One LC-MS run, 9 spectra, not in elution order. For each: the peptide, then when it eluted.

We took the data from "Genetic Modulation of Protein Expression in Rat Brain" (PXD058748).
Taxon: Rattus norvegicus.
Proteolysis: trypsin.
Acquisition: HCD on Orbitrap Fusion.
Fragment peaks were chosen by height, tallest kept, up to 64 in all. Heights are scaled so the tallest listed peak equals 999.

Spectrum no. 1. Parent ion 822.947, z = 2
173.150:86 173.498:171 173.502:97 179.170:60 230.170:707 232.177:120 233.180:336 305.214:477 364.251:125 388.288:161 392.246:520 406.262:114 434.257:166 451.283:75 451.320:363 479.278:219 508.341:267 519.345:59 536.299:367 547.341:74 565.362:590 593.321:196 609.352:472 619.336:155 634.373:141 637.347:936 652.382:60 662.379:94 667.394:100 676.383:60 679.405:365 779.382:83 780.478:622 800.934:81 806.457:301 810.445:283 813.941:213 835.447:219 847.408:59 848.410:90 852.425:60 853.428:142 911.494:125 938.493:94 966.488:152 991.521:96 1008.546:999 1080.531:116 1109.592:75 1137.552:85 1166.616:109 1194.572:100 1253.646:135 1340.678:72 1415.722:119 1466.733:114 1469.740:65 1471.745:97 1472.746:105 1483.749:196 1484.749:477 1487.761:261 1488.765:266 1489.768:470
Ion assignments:
| m/z | ion |
|---|---|
| 451.32 | y1 |
| 508.34 | y2 |
| 565.36 | y3 |
| 679.41 | y4 |
| 810.45 | y5 |
| 911.49 | y6 |
| 1008.55 | y7 |
| 1109.59 | y8 |
| 1166.62 | y9 |
| 1253.65 | y10 |
| 392.25 | b1 |
| 479.28 | b2 |
| 536.30 | b3 |
| 637.35 | b4 |
| 835.45 | b6 |
| 966.49 | b7 |
| 1080.53 | b8 |
| 1137.55 | b9 |
| 1194.57 | b10 |
| 662.38 | y4-NH3 |
| 991.52 | y7-NH3 |
| 619.34 | b4-H2O |
| 364.25 | a1 |
| 451.28 | a2 |
| 609.35 | a4 |
| 938.49 | a7 |
| 813.94 | p-H2O++ |
| 305.21 | intact tag |
Call: [+304.2071]-SSGTPTMNGGK[+304.2071]
Estimated probability: 0.99
Retention time: 23.0 min

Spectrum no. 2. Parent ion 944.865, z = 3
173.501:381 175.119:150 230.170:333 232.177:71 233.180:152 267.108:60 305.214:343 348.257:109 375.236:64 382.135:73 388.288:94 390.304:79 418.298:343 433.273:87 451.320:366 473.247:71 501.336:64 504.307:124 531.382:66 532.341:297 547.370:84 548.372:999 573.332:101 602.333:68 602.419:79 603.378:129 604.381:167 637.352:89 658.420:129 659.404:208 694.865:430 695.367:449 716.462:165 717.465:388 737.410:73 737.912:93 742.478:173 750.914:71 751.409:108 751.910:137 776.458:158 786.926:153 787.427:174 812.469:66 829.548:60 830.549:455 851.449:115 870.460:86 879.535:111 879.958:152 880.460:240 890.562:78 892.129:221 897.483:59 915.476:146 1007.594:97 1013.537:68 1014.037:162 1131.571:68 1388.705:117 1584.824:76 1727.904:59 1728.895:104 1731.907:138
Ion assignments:
| m/z | ion |
|---|---|
| 451.32 | y1 |
| 548.37 | y2 |
| 890.56 | y5 |
| 418.30 | b1 |
| 532.34 | b2 |
| 742.48 | b4 |
| 879.54 | b5 |
| 1007.59 | b6 |
| 637.35 | b8++ |
| 694.87 | b9++ |
| 751.41 | b10++ |
| 786.93 | b11++ |
| 851.45 | b12++ |
| 879.96 | b13++ |
| 915.48 | b14++ |
| 658.42 | y3-H2O |
| 659.40 | y3-NH3 |
| 1013.54 | b16-H2O++ |
| 1014.04 | b16-NH3++ |
| 390.30 | a1 |
| 267.11 | internal HE |
| 382.14 | internal HED |
| 305.21 | intact tag |
| 695.37 | b9++ isotope |
| 751.91 | b10++ isotope |
| 787.43 | b11++ isotope |
| 880.46 | b13++ isotope |
Call: [+304.2071]-INPLHQHEDIAEGAITIQPK[+304.2071]
Estimated probability: 0.99
Retention time: 67.6 min

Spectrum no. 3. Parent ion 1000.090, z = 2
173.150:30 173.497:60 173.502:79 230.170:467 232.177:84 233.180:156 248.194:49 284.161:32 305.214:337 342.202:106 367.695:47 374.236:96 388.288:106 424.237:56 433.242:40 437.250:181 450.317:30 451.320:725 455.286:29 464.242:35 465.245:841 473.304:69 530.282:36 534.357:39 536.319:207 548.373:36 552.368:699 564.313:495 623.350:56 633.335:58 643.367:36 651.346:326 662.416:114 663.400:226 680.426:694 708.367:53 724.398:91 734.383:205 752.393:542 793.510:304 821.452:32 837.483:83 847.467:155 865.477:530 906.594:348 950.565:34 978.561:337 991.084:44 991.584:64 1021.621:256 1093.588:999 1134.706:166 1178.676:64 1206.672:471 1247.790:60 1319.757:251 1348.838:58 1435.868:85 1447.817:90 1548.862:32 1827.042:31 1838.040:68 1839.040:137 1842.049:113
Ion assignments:
| m/z | ion |
|---|---|
| 451.32 | y1 |
| 552.37 | y2 |
| 680.43 | y3 |
| 793.51 | y4 |
| 906.59 | y5 |
| 1021.62 | y6 |
| 1134.71 | y7 |
| 1247.79 | y8 |
| 1348.84 | y9 |
| 1435.87 | y10 |
| 465.25 | b1 |
| 564.31 | b2 |
| 651.35 | b3 |
| 752.39 | b4 |
| 865.48 | b5 |
| 978.56 | b6 |
| 1093.59 | b7 |
| 1206.67 | b8 |
| 1319.76 | b9 |
| 1447.82 | b10 |
| 1548.86 | b11 |
| 534.36 | y2-H2O |
| 662.42 | y3-H2O |
| 663.40 | y3-NH3 |
| 633.34 | b3-H2O |
| 734.38 | b4-H2O |
| 847.47 | b5-H2O |
| 437.25 | a1 |
| 536.32 | a2 |
| 623.35 | a3 |
| 724.40 | a4 |
| 837.48 | a5 |
| 950.57 | a6 |
| 1178.68 | a8 |
| 991.08 | p-H2O++ |
| 991.58 | p-NH3++ |
| 342.20 | internal LLD |
| 455.29 | internal LLDL |
| 305.21 | intact tag |
Call: [+304.2071]-C[+57.0215]VSTLLDLIQTK[+304.2071]
Estimated probability: 0.99
Retention time: 97.4 min

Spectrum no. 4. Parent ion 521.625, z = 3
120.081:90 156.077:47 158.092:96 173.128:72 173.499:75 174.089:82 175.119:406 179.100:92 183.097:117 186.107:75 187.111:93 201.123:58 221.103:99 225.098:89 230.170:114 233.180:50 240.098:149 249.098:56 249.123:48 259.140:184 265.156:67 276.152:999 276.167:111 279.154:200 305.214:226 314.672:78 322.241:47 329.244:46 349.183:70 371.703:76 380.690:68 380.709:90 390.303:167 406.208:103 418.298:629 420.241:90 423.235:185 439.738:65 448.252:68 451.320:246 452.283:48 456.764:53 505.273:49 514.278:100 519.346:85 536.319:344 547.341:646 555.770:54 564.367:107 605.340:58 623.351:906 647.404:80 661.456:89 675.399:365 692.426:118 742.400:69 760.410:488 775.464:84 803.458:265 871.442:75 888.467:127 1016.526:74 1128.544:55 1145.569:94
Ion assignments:
| m/z | ion |
|---|---|
| 175.12 | y1 |
| 276.17 | y2 |
| 423.24 | y3 |
| 536.32 | y4 |
| 623.35 | y5 |
| 760.41 | y6 |
| 380.71 | y6++ |
| 888.47 | y7 |
| 1016.53 | y8 |
| 1145.57 | y9 |
| 418.30 | b1 |
| 547.34 | b2 |
| 675.40 | b3 |
| 803.46 | b4 |
| 514.28 | b6++ |
| 158.09 | y1-NH3 |
| 259.14 | y2-NH3 |
| 406.21 | y3-NH3 |
| 605.34 | y5-H2O |
| 742.40 | y6-H2O |
| 371.70 | y6-H2O++ |
| 871.44 | y7-NH3 |
| 1128.54 | y9-NH3 |
| 505.27 | b6-H2O++ |
| 390.30 | a1 |
| 519.35 | a2 |
| 647.40 | a3 |
| 775.46 | a4 |
| 173.13 | internal SL-CO |
| 201.12 | internal SL |
| 225.10 | internal HS |
| 249.12 | internal FT |
| 120.08 | immonium F |
| 305.21 | intact tag |
Call: [+304.2071]-LEQQHSLFTR
Estimated probability: 0.99
Retention time: 38.1 min

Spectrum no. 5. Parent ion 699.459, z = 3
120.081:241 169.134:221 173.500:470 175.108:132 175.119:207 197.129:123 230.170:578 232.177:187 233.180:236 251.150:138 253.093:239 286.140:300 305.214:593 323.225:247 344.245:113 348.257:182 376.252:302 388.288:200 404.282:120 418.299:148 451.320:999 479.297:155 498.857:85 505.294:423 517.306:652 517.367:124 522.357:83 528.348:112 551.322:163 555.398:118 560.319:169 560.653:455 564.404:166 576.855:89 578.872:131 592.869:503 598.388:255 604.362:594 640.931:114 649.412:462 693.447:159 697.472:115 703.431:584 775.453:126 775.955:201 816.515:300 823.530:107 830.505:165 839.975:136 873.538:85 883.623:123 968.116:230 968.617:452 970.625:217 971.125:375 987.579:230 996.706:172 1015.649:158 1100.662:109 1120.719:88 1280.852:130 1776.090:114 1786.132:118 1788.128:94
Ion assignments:
| m/z | ion |
|---|---|
| 451.32 | y1 |
| 883.62 | y2 |
| 996.71 | y3 |
| 498.86 | y3++ |
| 555.40 | y4++ |
| 1280.85 | y6 |
| 640.93 | y6++ |
| 697.47 | y7++ |
| 376.25 | b1 |
| 505.29 | b2 |
| 604.36 | b3 |
| 703.43 | b4 |
| 816.52 | b5 |
| 873.54 | b6 |
| 987.58 | b7 |
| 1100.66 | b8 |
| 823.53 | b10++ |
| 348.26 | a1 |
| 305.21 | intact tag |
Call: [+304.2071]-AEVVLGNIIK[+304.2071]K[+304.2071]
Estimated probability: 0.99
Retention time: 88.9 min

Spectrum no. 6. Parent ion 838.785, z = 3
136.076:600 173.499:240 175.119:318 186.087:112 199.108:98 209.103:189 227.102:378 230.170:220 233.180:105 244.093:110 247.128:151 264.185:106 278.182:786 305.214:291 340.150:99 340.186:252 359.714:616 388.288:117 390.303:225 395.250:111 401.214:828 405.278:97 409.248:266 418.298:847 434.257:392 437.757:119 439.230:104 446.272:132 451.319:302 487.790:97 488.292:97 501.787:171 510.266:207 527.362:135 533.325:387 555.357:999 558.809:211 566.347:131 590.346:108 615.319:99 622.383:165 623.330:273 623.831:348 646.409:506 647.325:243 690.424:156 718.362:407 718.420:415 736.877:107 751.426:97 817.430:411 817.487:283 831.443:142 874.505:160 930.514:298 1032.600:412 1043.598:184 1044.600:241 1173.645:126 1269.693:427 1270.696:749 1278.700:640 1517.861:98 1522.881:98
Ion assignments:
| m/z | ion |
|---|---|
| 175.12 | y1 |
| 439.23 | y3 |
| 510.27 | y4 |
| 647.33 | y5 |
| 718.36 | y6 |
| 817.43 | y7 |
| 930.51 | y8 |
| 1043.60 | y9 |
| 1269.69 | y11 |
| 418.30 | b1 |
| 555.36 | b2 |
| 278.18 | b2++ |
| 718.42 | b3 |
| 359.71 | b3++ |
| 817.49 | b4 |
| 409.25 | b4++ |
| 874.51 | b5 |
| 437.76 | b5++ |
| 501.79 | b6++ |
| 558.81 | b7++ |
| 623.33 | b8++ |
| 390.30 | a1 |
| 527.36 | a2 |
| 690.42 | a3 |
| 186.09 | internal GQ |
| 199.11 | internal EP-CO |
| 209.10 | internal AH |
| 227.10 | internal EP |
| 244.09 | internal NE |
| 340.19 | internal PEL |
| 136.08 | immonium Y |
| 305.21 | intact tag |
| 623.83 | b8++ isotope |
Call: [+304.2071]-IHYVGQNEPELLVAHAYTR
Estimated probability: 0.99
Probably co-isolated: [+304.2071]-EVLPALEGNK[+304.2071] (2+, m/z 839.50): y1 451.32, b2 533.33, y3 622.38, b3 646.41, y4 751.43, y7 1032.60
Retention time: 66.6 min

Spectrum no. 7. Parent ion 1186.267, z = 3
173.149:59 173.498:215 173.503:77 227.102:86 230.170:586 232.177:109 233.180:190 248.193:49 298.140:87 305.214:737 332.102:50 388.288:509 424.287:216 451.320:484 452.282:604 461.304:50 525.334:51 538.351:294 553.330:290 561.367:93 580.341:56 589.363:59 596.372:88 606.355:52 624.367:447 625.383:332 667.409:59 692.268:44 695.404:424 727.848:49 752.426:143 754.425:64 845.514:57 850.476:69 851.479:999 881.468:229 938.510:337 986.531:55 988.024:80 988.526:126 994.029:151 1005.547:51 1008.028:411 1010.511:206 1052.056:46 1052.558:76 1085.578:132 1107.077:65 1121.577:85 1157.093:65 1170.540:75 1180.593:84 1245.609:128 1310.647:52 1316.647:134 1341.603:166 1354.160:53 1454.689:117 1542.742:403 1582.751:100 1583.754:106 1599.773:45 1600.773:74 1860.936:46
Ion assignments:
| m/z | ion |
|---|---|
| 451.32 | y1 |
| 538.35 | y2 |
| 625.38 | y3 |
| 754.43 | y4 |
| 851.48 | y5 |
| 938.51 | y6 |
| 1085.58 | y7 |
| 1245.61 | y8 |
| 1316.65 | y9 |
| 1542.74 | y11 |
| 988.02 | y12++ |
| 1052.06 | y13++ |
| 452.28 | b1 |
| 553.33 | b2 |
| 624.37 | b3 |
| 695.40 | b4 |
| 752.43 | b5 |
| 881.47 | b6 |
| 1010.51 | b7 |
| 1170.54 | b8 |
| 1341.60 | b10 |
| 1454.69 | b11 |
| 1582.75 | b12 |
| 1008.03 | b13++ |
| 606.36 | b3-H2O |
| 424.29 | a1 |
| 525.33 | a2 |
| 596.37 | a3 |
| 667.41 | a4 |
| 1180.59 | p-NH3+++ |
| 227.10 | internal PE |
| 298.14 | internal PEA |
| 332.10 | internal C[+57.0215]GN |
| 561.37 | internal QK[+304.2071] |
| 692.27 | internal PEAC[+57.0215]FS |
| 305.21 | intact tag |
| 988.53 | y12++ isotope |
| 1052.56 | y13++ isotope |
| 1583.75 | b12 isotope |
Call: [+304.2071]-FTAAGEEC[+57.0215]GNIQK[+304.2071]PEAC[+57.0215]FSPESSK[+304.2071]
Estimated probability: 0.99
Retention time: 65.7 min

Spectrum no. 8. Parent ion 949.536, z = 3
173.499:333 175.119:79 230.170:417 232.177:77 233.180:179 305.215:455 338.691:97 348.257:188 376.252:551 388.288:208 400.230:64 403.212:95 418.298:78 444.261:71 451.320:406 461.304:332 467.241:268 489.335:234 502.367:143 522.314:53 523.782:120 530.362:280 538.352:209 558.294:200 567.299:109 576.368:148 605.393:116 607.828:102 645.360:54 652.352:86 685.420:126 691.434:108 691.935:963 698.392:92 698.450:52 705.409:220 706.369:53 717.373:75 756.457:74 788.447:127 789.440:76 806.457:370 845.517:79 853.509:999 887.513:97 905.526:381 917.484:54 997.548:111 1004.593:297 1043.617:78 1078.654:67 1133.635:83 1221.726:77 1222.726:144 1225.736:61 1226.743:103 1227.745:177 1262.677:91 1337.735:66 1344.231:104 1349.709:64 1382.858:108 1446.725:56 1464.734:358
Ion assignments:
| m/z | ion |
|---|---|
| 451.32 | y1 |
| 538.35 | y2 |
| 685.42 | y3 |
| 756.46 | y4 |
| 853.51 | y5 |
| 1382.86 | y7 |
| 691.94 | y7++ |
| 376.25 | b1 |
| 489.34 | b2 |
| 576.37 | b3 |
| 705.41 | b4 |
| 806.46 | b5 |
| 905.53 | b6 |
| 1004.59 | b7 |
| 1133.64 | b8 |
| 1262.68 | b9 |
| 1349.71 | b10 |
| 1464.73 | b11 |
| 997.55 | b13++ |
| 788.45 | b5-H2O |
| 887.51 | b6-H2O |
| 1446.73 | b11-H2O |
| 348.26 | a1 |
| 502.37 | internal PK[+304.2071]-CO |
| 530.36 | internal PK[+304.2071] |
| 698.45 | internal PK[+304.2071]PA |
| 845.52 | internal PK[+304.2071]PAF |
| 305.22 | intact tag |
Call: [+304.2071]-ALSETVVEESDPK[+304.2071]PAFSK[+304.2071]
Estimated probability: 0.99
Retention time: 72.5 min

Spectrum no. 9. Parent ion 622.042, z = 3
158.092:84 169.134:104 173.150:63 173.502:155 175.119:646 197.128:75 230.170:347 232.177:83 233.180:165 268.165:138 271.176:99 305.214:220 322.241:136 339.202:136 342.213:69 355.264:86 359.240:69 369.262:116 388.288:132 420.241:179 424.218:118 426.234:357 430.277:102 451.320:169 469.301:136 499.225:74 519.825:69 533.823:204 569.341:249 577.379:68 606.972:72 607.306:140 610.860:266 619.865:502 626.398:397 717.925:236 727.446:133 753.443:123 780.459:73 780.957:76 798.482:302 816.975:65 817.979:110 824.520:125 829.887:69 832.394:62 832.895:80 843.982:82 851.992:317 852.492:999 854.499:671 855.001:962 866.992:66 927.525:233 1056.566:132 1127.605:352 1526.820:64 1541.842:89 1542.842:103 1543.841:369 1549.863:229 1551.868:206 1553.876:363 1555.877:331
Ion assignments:
| m/z | ion |
|---|---|
| 175.12 | y1 |
| 359.24 | y3 |
| 430.28 | y4 |
| 626.40 | y6 |
| 727.45 | y7 |
| 798.48 | y8 |
| 927.53 | y9 |
| 1056.57 | y10 |
| 1127.61 | y11 |
| 369.26 | b1++ |
| 469.30 | b3++ |
| 533.82 | b4++ |
| 569.34 | b5++ |
| 619.87 | b6++ |
| 717.93 | b8++ |
| 753.44 | b9++ |
| 158.09 | y1-NH3 |
| 271.18 | y2-NH3 |
| 342.21 | y3-NH3 |
| 610.86 | b6-H2O++ |
| 268.17 | internal PVA |
| 339.20 | internal PVAA |
| 305.21 | intact tag |
Call: [+304.2071]-K[+304.2071]AEEATPVAALR
Estimated probability: 0.99
Retention time: 39.1 min